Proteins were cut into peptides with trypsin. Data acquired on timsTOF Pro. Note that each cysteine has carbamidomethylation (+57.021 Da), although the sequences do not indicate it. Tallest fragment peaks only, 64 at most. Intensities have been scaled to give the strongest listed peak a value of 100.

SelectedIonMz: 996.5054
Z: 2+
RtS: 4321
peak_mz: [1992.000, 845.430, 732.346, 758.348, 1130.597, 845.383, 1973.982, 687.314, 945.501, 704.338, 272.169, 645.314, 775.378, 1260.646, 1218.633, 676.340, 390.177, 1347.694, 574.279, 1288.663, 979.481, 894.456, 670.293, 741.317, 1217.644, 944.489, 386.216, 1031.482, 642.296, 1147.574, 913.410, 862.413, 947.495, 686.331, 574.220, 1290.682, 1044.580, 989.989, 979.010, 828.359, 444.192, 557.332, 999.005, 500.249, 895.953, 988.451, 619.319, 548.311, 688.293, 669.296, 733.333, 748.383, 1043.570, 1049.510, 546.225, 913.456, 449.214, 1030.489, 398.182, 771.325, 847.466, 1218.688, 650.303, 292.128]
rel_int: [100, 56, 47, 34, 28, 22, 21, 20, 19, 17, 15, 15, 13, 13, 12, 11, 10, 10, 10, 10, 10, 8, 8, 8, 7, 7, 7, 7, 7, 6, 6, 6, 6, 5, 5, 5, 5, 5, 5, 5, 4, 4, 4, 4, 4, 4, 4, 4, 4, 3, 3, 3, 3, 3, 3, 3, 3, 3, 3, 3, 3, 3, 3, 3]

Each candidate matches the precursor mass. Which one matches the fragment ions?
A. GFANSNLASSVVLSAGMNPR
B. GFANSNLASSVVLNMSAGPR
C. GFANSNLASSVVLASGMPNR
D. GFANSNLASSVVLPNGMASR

Candidate A, GFANSNLASSVVLSAGMNPR.

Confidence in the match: 0.99
Labelled peaks: 1992.000 is precursor; 845.430 is y8; 732.346 is y7; 758.348 is b8-17; 1130.597 is y11; 845.383 is b9-17; 687.314 is b7-17; 704.338 is b7; 272.169 is y2; 645.314 is y6; 775.378 is b8; 1260.646 is b13; 676.340 is a7; 390.177 is b4; 1347.694 is b14; 574.279 is y5; 1288.663 is y13; 894.456 is y18^2; 1217.644 is y12; 944.489 is y9; 386.216 is y3; 1031.482 is b11-17; 1147.574 is b12; 862.413 is b9; 686.331 is b7-18; 574.220 is b6-17; 1043.570 is y10; 1030.489 is b11-18